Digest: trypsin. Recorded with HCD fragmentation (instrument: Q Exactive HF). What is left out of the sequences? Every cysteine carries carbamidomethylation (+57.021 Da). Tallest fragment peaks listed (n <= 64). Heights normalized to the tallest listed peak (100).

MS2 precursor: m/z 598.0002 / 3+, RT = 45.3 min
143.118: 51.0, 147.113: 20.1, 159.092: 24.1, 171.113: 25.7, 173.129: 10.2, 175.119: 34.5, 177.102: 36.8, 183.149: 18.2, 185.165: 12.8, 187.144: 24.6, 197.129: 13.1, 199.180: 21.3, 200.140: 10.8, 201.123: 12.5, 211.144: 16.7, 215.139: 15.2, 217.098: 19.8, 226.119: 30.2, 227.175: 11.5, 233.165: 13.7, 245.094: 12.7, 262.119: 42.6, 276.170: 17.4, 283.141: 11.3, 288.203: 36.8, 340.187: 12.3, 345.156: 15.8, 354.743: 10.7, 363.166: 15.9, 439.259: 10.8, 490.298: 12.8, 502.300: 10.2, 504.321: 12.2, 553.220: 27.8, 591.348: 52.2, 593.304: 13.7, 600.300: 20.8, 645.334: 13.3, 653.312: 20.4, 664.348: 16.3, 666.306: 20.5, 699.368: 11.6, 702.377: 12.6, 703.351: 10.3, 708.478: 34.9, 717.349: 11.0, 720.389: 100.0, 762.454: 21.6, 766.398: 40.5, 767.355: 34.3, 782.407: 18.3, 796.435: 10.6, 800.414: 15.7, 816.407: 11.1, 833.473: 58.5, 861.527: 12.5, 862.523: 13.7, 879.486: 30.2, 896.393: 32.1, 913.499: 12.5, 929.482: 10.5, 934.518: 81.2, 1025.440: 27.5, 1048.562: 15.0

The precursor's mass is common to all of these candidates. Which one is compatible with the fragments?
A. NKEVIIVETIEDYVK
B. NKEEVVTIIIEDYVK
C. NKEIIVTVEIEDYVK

B fits best. Series b and y, matched ions: 3 for A, 8 for B and 3 for C.

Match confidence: 0.99
Marked peaks: y1 = 147.113, y5 = 653.312, y6 = 766.398, y7 = 879.486, b5 = 600.300, b6 = 699.368, b7 = 800.414, b8 = 913.499, b2-NH3 = 226.119, b7-H2O = 782.407